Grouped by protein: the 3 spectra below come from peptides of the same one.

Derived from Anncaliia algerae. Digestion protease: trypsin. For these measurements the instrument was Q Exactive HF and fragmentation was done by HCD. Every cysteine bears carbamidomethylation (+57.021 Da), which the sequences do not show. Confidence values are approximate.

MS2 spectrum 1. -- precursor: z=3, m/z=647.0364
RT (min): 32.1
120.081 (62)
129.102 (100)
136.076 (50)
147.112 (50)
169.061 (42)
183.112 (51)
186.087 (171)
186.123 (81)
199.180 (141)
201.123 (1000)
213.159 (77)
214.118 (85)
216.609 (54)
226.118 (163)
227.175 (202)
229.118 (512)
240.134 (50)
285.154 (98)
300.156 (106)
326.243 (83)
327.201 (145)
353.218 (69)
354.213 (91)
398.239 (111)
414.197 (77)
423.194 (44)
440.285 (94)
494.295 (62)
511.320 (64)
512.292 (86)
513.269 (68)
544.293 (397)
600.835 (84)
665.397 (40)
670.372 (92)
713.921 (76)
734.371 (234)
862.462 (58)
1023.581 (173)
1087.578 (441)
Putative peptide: DLANVILIPQKPTIM[+15.9949]EK, very high, 99%
Ions assigned: 129.102 -> y1-H2O, 147.112 -> y1, 186.087 -> int. AN, 186.123 -> int. NV-CO, 199.180 -> int. IL-CO, 201.123 -> a2, 213.159 -> int. VI, 214.118 -> int. NV, 226.118 -> int. PQ, 227.175 -> int. IL, 229.118 -> b2, 285.154 -> int. ANV, 300.156 -> b3, 326.243 -> int. VIL, 327.201 -> int. NVI, 354.213 -> int. PQK, 398.239 -> int. LANV, 414.197 -> b4, 423.194 -> y3, 440.285 -> int. NVIL, 512.292 -> y9-CH4SO^2+, 513.269 -> b5, 544.293 -> y9^2+, 600.835 -> y10^2+, 665.397 -> int. PQKPTI, 670.372 -> y6-CH4SO, 713.921 -> y12^2+, 734.371 -> y6, 862.462 -> y7, 1023.581 -> y9-CH4SO, 1087.578 -> y9

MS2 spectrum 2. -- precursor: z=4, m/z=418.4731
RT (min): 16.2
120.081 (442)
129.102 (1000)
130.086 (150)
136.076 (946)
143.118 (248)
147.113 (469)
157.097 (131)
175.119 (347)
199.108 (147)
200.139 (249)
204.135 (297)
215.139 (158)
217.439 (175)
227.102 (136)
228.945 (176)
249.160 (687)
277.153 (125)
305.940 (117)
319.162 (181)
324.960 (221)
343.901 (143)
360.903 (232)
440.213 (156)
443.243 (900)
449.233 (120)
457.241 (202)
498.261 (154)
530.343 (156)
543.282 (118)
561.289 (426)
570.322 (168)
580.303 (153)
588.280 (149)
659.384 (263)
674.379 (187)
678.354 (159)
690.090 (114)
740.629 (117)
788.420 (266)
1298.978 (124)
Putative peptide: DKVNITDPEELNKR, very high, 99%
Ions assigned: 175.119 -> y1, 227.102 -> b2-NH3, 277.153 -> b5-NH3^2+, 440.213 -> b4-NH3, 443.243 -> y7^2+, 457.241 -> b4, 530.343 -> y4, 570.322 -> b5, 659.384 -> y5, 788.420 -> y6

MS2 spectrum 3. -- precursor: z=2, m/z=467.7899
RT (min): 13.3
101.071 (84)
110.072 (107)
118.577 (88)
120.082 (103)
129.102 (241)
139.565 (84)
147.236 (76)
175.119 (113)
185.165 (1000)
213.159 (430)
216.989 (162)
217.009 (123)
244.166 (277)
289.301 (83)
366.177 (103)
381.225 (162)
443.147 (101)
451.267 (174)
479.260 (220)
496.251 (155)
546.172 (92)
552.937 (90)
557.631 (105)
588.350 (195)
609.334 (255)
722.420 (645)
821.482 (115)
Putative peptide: IVIIDHPK, very high, 99%
Ions assigned: 110.072 -> Imm-H, 129.102 -> y1-H2O, 185.165 -> a2, 213.159 -> b2, 244.166 -> y2, 366.177 -> int. IDH, 381.225 -> y3, 479.260 -> int. IIDH, 496.251 -> y4, 609.334 -> y5, 722.420 -> y6, 821.482 -> y7

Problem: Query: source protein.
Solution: Tr-type G domain-containing protein (H312_02492, A0A059EYL3).

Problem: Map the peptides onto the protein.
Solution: IVIIDHPK (362-369), DKVNITDPEELNKR (401-414), DLANVILIPQKPTIMEK (415-431).

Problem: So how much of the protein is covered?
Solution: Covered residues: 39/482 (8%).